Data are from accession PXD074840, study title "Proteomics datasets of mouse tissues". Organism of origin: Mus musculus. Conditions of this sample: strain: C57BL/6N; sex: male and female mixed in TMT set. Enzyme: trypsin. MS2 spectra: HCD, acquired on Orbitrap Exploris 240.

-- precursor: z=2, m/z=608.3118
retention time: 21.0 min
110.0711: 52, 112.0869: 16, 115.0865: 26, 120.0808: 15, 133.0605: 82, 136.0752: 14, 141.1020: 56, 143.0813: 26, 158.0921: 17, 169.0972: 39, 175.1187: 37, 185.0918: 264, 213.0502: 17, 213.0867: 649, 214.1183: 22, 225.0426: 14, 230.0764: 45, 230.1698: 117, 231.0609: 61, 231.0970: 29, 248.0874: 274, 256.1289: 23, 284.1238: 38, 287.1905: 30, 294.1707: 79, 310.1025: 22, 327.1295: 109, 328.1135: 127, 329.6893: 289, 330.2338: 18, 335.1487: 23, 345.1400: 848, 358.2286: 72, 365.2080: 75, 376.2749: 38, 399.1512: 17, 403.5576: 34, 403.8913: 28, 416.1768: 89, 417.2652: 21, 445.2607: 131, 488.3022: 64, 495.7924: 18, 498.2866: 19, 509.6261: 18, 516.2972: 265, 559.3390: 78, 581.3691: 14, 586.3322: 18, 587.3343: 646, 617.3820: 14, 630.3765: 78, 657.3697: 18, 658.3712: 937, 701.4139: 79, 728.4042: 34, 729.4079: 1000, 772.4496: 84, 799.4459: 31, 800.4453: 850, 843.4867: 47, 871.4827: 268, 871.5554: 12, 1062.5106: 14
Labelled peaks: 133.0605 is y1 +N | 248.0874 is y2 +D | 345.1400 is y3 +P | 416.1768 is y4 +A | 287.1905 is b1 +[+229.1629]-G | 358.2286 is b2 +A | 445.2607 is b3 +S | 516.2972 is b4 +A | 587.3343 is b5 +A | 658.3712 is b6 +A | 729.4079 is b7 +A | 800.4453 is b8 +A | 871.4827 is b9 +A | 230.0764 is y2-H2O | 231.0609 is y2-NH3 | 327.1295 is y3-H2O | 328.1135 is y3-NH3 | 399.1512 is y4-NH3 | 498.2866 is b4-H2O | 330.2338 is a2 | 417.2652 is a3 | 488.3022 is a4 | 559.3390 is a5 | 630.3765 is a6 | 701.4139 is a7 | 772.4496 is a8 | 843.4867 is a9 | 115.0865 is internal-AA-CO | 141.1020 is internal-AP-CO | 143.0813 is internal-AA | 169.0972 is internal-AP | 185.0918 is internal-PD-CO | 213.0867 is internal-PD | 214.1183 is internal-AAA | 284.1238 is internal-APD | 230.1698 is cleaved tag
Peptide: [+229.1629]-GASAAAAAAPDN (prob. 99%)
Mods: a TMT 6/10/11-plex tag on the N-terminus
Calculated monoisotopic mass: 1214.6094 Da
Precursor error: -0.3 ppm
Matched intensity: 88%
Backbone bonds with an ion: 11 of 11
Protein's organism: Mus musculus
Cleavage: one end was not made by the enzyme
Residues the ladder does not order: none